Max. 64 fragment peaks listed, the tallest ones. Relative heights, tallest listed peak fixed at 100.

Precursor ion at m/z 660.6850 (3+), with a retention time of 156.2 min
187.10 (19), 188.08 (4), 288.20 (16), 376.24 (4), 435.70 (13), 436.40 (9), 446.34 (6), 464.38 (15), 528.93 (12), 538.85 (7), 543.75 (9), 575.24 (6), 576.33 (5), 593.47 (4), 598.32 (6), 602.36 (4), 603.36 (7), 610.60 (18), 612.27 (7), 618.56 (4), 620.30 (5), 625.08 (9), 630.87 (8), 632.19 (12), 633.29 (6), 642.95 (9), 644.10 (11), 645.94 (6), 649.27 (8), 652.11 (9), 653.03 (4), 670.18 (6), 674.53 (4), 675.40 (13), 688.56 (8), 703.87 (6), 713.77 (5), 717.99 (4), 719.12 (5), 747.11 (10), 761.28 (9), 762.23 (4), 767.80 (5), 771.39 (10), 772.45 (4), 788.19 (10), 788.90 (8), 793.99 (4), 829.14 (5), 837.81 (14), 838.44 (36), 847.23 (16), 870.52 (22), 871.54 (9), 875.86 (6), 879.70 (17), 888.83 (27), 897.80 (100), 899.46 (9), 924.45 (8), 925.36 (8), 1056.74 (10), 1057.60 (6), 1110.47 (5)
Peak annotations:
m/z 187.10: y2 +PA
m/z 288.20: y3 +T
m/z 575.24: y6 +STV
m/z 632.19: y7 +G
m/z 761.28: y8 +E
m/z 924.45: y9 +Y
m/z 1110.47: y11 +GE
m/z 771.39: b5
m/z 870.52: b6 +V
m/z 464.38: b7 2+ +G
m/z 1056.74: b8 +E
m/z 528.93: b8 2+
m/z 610.60: b9 2+ +Y
m/z 747.11: b12 2+ +EGS
m/z 847.23: b14 2+ +TV
m/z 897.80: b15 2+ +T
m/z 838.44: b14-H2O 2+
m/z 899.46: a7
m/z 633.29: y7 13C
m/z 762.23: y8 13C
m/z 772.45: b5 13C
m/z 871.54: b6 13C
m/z 1057.60: b8 13C
Putative IDs:
  [TMT6plex]-VLSELVGEYEGSTVTPA | 90%
Calculated monoisotopic mass: 1979.0302 Da
Explained intensity: 53%
Backbone bonds with an ion: 10 of 16

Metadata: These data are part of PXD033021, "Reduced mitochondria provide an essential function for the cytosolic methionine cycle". Organism of origin: Paratrimastix pyriformis. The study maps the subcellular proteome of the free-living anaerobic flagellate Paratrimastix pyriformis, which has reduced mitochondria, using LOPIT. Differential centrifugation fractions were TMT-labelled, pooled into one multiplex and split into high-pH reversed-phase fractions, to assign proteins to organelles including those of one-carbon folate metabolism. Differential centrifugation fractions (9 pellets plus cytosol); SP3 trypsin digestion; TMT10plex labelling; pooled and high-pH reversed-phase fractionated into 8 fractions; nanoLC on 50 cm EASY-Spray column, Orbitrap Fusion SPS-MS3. Experimental condition: material: cells; tmt channels: differential centrifugation subcellular fractions (LOPIT). The digesting enzyme was trypsin. How were the spectra acquired? On Orbitrap Fusion, using CID. Fragment m/z values are accurate only to about 0.5.